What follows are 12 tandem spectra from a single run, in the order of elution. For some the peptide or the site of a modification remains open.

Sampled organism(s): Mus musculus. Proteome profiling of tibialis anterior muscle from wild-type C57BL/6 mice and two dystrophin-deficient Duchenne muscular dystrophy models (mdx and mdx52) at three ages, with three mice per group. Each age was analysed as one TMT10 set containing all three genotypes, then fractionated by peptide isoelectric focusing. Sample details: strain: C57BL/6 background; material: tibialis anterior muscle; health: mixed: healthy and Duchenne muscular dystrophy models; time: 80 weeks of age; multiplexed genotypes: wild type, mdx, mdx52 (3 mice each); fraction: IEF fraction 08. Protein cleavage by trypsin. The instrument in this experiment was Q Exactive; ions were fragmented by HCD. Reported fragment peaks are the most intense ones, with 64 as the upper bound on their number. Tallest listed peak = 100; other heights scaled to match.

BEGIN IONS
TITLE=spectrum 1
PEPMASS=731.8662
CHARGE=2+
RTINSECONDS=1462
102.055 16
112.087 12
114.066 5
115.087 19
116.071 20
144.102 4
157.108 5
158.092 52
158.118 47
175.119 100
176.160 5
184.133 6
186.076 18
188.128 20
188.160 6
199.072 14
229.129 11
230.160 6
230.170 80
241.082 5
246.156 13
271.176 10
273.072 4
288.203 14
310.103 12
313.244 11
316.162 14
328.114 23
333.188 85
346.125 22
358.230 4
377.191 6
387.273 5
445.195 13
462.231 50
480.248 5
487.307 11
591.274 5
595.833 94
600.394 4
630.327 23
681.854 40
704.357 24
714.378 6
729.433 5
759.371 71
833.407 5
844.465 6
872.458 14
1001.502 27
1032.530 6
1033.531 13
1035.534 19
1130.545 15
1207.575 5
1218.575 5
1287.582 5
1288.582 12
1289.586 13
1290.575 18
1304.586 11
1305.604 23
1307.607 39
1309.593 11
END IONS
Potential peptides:
#1 [TMT6plex]-GDK[Succinyl]EIEESAR	very likely, 90%
Calculated monoisotopic mass: 1461.7150 Da
Precursor error: +1.9 ppm
Explained intensity: 53%
Fragment ions: 175.119 [y1+]; 246.156 [y2+]; 333.188 [y3+]; 462.231 [y4+]; 591.274 [y5+]; 704.357 [y6+]; 833.407 [y7+]; 630.327 [b3+]; 759.371 [b4+]; 872.458 [b5+]; 1001.502 [b6+]; 1130.545 [b7+]; 157.108 [y1-H2O+]; 158.092 [y1-NH3+]; 229.129 [y2-NH3+]; 316.162 [y3-NH3+]; 844.465 [a5+]; 328.114 [int. EES-H2O]; 346.125 [int. EES]; 102.055 [imm. E]; 112.087 [imm. R-NH3]; 230.170 [whole tag]

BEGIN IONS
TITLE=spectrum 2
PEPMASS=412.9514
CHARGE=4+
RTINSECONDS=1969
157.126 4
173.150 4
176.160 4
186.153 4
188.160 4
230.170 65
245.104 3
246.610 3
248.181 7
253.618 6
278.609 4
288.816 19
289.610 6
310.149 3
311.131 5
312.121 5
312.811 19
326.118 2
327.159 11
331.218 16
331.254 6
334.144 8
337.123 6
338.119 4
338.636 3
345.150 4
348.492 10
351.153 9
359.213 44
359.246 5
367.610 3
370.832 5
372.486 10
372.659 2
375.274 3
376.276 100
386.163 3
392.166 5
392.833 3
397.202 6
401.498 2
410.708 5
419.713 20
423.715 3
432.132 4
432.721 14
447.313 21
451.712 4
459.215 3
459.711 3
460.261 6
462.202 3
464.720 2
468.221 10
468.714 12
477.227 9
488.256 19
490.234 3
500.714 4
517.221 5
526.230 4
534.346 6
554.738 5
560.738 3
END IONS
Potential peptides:
#1 [TMT6plex]-EEM[Oxidation]VLDDSAK[TMT6plex] and a calcium ion in place of two protons (+37.947 Da), position not fixed by the fragments	very likely, 90%
Fragment ions: 376.276 [y1+]; 447.313 [y2+]; 534.346 [y3+]; 359.213 [b1+]; 488.256 [b2+]; 359.246 [y1-NH3+]; 331.218 [a1+]; 460.261 [a2+]; 230.170 [whole tag]

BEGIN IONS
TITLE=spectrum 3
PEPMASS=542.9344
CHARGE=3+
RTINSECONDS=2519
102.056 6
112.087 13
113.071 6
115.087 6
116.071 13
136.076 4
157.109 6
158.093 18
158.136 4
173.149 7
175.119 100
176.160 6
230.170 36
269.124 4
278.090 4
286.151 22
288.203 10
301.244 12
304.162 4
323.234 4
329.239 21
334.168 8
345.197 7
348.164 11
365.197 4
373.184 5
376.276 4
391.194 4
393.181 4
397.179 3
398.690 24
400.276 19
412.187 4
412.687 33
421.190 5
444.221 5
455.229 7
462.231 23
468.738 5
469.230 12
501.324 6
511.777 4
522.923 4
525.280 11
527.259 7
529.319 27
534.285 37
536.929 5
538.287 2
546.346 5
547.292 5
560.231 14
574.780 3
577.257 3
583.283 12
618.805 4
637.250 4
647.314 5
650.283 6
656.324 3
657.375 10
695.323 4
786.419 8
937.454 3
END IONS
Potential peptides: not identified

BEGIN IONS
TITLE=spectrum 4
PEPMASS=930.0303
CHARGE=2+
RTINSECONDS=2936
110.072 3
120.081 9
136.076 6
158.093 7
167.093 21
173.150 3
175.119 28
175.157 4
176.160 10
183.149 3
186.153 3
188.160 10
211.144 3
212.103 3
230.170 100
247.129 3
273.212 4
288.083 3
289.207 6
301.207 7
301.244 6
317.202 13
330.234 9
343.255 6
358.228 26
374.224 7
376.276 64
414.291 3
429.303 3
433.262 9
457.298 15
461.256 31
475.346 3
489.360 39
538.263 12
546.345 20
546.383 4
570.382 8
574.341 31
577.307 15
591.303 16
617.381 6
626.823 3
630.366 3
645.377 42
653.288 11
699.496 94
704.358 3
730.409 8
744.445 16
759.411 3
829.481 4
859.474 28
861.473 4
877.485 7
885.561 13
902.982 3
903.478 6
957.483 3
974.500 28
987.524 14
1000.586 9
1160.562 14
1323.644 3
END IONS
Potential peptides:
#1 [TMT6plex]-SGSLAVDN[Deamidated]ADPILK[TMT6plex]	near certain, 99%
Calculated monoisotopic mass: 1858.0453 Da
Precursor error: +0.4 ppm
Explained intensity: 64%
Fragment ions: 376.276 [y1+]; 489.360 [y2+]; 699.496 [y4+]; 885.561 [y6+]; 1000.586 [y7+]; 317.202 [b1+]; 374.224 [b2+]; 461.256 [b3+]; 574.341 [b4+]; 645.377 [b5+]; 744.445 [b6+]; 859.474 [b7+]; 974.500 [b8+]; 1160.562 [b10+]; 289.207 [a1+]; 433.262 [a3+]; 546.345 [a4+]; 617.381 [a5+]; 183.149 [int. PI-CO]; 211.144 [int. PI]; 230.170 [whole tag]

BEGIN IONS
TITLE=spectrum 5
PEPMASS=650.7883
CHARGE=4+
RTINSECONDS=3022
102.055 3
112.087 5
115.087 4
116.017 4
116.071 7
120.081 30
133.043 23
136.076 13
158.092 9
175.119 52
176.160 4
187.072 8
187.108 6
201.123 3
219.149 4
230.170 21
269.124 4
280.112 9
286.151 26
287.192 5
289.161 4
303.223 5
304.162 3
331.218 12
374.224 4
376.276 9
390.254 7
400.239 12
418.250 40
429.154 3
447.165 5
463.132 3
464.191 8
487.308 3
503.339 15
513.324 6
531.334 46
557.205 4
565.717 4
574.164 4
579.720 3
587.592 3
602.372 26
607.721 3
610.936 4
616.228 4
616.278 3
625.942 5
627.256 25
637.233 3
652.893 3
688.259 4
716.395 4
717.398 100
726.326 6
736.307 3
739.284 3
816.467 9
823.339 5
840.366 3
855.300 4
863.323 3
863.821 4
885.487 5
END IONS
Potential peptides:
#1 [TMT6plex]-TSLADVC[Carbamidomethyl]FVEEQNNVYC[Carbamidomethyl]ER with a calcium ion in place of two protons (+37.947 Da) (unlocalised)	very likely, 90%
Fragment ions: 175.119 [y1+]; 304.162 [y2+]; 464.191 [y3+]; 627.256 [y4+]; 726.326 [y5+]; 840.366 [y6+]; 739.284 [y11++]; 331.218 [b1+]; 418.250 [b2+]; 531.334 [b3+]; 602.372 [b4+]; 717.398 [b5+]; 816.467 [b6+]; 158.092 [y1-NH3+]; 286.151 [y2-H2O+]; 447.165 [y3-NH3+]; 823.339 [y6-NH3+]; 400.239 [b2-H2O+]; 513.324 [b3-H2O+]; 303.223 [a1+]; 390.254 [a2+]; 503.339 [a3+]; 187.072 [int. AD]; 201.123 [int. SL]; 574.164 [int. C[Carbamidomethyl]FVE[Cation:Ca]]; 102.055 [imm. E]; 112.087 [imm. R-NH3]; 120.081 [imm. F]; 133.043 [imm. C(cam)]; 136.076 [imm. Y]; 230.170 [whole tag]

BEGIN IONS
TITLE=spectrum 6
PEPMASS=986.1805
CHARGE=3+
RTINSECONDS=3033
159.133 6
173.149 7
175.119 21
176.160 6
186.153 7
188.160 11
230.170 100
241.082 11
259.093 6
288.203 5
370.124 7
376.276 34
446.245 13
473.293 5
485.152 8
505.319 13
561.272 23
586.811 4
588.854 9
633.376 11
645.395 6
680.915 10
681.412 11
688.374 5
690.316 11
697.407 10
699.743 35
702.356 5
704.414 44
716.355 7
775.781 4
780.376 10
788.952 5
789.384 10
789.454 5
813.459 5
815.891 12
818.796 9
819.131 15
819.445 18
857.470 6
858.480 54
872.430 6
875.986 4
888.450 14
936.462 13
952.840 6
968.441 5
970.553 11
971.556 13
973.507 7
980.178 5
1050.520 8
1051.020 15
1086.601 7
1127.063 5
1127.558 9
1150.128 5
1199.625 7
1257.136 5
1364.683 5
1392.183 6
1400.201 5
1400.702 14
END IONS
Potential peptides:
#1 [TMT6plex]-GTEDELDK[Succinyl]YSEALK[TMT6plex]DAQEK[TMT6plex]	likely, 80%
Fragment ions: 376.276 [y1+]; 505.319 [y2+]; 633.376 [y3+]; 704.414 [y4+]; 819.445 [y5+]; 588.854 [y6++]; 645.395 [y7++]; 680.915 [y8++]; 788.952 [y10++]; 1127.063 [b15++]; 980.178 [prec-H2O+++]; 230.170 [whole tag]; 681.412 [y8++ isotope]; 789.454 [y10++ isotope]; 1127.558 [b15++ isotope]

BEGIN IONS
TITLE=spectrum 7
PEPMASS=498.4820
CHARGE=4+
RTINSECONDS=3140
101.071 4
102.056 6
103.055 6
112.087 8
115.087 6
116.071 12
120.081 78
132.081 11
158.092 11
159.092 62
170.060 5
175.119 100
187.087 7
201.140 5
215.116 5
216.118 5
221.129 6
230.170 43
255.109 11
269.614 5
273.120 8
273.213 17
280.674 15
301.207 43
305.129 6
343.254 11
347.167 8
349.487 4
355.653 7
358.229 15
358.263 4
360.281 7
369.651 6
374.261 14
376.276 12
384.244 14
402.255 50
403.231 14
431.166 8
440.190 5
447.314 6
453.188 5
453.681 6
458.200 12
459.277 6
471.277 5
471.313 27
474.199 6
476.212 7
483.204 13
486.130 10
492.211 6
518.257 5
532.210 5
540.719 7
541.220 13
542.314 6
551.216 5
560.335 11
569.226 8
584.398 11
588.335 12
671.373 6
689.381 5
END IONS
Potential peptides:
#1 [TMT6plex]-ATWTFGDQVLEEGDR, carrying a calcium ion in place of two protons (+37.947 Da) at an undetermined site	very likely, 90%
Fragment ions: 175.119 [y1+]; 347.167 [y3+]; 476.212 [y4+]; 492.211 [y8++]; 301.207 [b1+]; 402.255 [b2+]; 588.335 [b3+]; 689.381 [b4+]; 158.092 [y1-NH3+]; 273.120 [y2-NH3+]; 458.200 [y4-H2O+]; 483.204 [y8-H2O++]; 540.719 [y9-H2O++]; 569.226 [y10-H2O++]; 384.244 [b2-H2O+]; 671.373 [b4-H2O+]; 273.213 [a1+]; 374.261 [a2+]; 560.335 [a3+]; 101.071 [imm. Q]; 102.056 [imm. E]; 112.087 [imm. R-NH3]; 120.081 [imm. F]; 159.092 [imm. W]; 230.170 [whole tag]

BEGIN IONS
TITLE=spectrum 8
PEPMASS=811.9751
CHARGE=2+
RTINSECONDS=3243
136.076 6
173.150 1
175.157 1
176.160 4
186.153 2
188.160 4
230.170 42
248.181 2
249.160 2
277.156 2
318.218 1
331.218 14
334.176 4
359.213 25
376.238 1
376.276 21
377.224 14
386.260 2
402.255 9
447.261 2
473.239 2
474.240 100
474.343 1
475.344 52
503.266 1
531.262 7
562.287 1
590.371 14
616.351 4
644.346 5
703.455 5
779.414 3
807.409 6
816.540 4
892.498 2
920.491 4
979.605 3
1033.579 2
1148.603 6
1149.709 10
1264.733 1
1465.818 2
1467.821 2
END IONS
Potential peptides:
#1 [TMT6plex]-EN[Deamidated]GIYLIDVK[TMT6plex]	near certain, 99%
Calculated monoisotopic mass: 1621.9333 Da
Precursor error: +1.5 ppm
Explained intensity: 88%
Fragment ions: 376.276 [y1+]; 475.344 [y2+]; 590.371 [y3+]; 703.455 [y4+]; 816.540 [y5+]; 979.605 [y6+]; 1149.709 [y8+]; 1264.733 [y9+]; 359.213 [b1+]; 474.240 [b2+]; 531.262 [b3+]; 644.346 [b4+]; 807.409 [b5+]; 920.491 [b6+]; 1033.579 [b7+]; 1148.603 [b8+]; 331.218 [a1+]; 503.266 [a3+]; 616.351 [a4+]; 779.414 [a5+]; 892.498 [a6+]; 249.160 [int. IY-CO]; 277.156 [int. IY]; 334.176 [int. GIY]; 447.261 [int. GIYL]; 136.076 [imm. Y]; 230.170 [whole tag]

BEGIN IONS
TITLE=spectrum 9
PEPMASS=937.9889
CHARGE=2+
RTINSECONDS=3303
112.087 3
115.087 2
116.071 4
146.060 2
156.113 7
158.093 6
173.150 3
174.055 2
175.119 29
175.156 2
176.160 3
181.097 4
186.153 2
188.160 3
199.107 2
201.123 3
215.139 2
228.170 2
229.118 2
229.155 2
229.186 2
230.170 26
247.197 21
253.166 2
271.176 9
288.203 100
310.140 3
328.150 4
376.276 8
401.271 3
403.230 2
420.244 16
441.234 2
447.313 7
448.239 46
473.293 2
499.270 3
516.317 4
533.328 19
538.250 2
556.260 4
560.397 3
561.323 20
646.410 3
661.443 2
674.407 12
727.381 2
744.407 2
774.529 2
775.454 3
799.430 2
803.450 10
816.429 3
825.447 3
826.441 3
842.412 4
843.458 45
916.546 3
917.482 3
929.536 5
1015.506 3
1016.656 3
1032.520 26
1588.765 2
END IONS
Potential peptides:
#1 [TMT6plex]-W[Dioxidation]ILENDPTELDLR	very likely, 90%
Calculated monoisotopic mass: 1873.9624 Da
Precursor error: +0.4 ppm
Explained intensity: 76%
Fragment ions: 175.119 [y1+]; 288.203 [y2+]; 403.230 [y3+]; 516.317 [y4+]; 843.458 [y7+]; 448.239 [b1+]; 561.323 [b2+]; 674.407 [b3+]; 803.450 [b4+]; 1032.520 [b6+]; 158.093 [y1-NH3+]; 271.176 [y2-NH3+]; 825.447 [y7-H2O+]; 420.244 [a1+]; 533.328 [a2+]; 646.410 [a3+]; 775.454 [a4+]; 181.097 [int. PT-H2O]; 199.107 [int. PT]; 201.123 [int. LD-CO]; 229.118 [int. LD]; 310.140 [int. PTE-H2O]; 328.150 [int. PTE]; 441.234 [int. PTEL]; 556.260 [int. PTELD]; 112.087 [imm. R-NH3]; 230.170 [whole tag]

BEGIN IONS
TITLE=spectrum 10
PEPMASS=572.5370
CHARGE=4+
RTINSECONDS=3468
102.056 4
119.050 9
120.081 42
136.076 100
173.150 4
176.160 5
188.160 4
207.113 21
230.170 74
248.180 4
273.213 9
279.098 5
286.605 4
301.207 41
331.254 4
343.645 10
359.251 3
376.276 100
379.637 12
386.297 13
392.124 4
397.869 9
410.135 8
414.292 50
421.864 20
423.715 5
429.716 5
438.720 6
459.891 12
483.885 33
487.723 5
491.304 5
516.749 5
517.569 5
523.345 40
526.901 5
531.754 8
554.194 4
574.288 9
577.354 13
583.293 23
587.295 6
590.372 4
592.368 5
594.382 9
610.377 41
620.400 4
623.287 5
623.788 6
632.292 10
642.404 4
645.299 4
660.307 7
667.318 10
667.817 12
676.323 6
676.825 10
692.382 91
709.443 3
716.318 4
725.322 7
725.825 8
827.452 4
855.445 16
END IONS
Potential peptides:
#1 [TMT6plex]-AIYDYIAADADEVSFK[TMT6plex], carrying a calcium ion in place of two protons (+37.947 Da) at an undetermined site	very likely, 90%
Fragment ions: 376.276 [y1+]; 523.345 [y2+]; 610.377 [y3+]; 709.443 [y4+]; 438.720 [y5++]; 531.754 [y7++]; 660.307 [y10++]; 301.207 [b1+]; 414.292 [b2+]; 577.354 [b3+]; 692.382 [b4+]; 855.445 [b5+]; 359.251 [y1-NH3+]; 592.368 [y3-H2O+]; 429.716 [y5-H2O++]; 487.723 [y6-NH3++]; 273.213 [a1+]; 386.297 [a2+]; 827.452 [a5+]; 279.098 [int. YD]; 120.081 [imm. F]; 136.076 [imm. Y]; 230.170 [whole tag]

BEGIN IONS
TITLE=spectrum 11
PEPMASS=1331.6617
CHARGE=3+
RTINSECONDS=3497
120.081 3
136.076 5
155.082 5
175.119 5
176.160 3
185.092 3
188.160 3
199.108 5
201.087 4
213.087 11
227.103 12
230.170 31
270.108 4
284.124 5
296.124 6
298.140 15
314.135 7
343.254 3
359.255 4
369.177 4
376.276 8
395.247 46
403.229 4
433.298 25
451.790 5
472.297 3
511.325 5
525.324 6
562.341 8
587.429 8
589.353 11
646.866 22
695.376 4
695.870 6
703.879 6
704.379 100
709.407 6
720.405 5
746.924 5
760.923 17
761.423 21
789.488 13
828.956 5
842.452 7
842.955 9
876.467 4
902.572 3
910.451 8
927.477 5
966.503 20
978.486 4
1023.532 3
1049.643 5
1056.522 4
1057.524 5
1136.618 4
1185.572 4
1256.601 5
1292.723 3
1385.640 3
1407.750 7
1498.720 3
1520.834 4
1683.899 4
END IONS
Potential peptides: no peptide assigned

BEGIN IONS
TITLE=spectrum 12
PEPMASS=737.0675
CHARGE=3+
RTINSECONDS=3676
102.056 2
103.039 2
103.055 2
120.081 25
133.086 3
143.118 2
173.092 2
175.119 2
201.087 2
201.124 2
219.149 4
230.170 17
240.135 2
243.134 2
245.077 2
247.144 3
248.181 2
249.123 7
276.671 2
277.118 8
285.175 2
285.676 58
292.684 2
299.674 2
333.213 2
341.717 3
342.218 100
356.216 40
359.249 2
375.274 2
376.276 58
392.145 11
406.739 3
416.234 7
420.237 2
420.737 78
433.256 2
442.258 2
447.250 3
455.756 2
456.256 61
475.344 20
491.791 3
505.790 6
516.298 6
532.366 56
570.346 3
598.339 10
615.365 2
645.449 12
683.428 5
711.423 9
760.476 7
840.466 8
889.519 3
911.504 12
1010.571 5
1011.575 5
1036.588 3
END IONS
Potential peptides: unidentified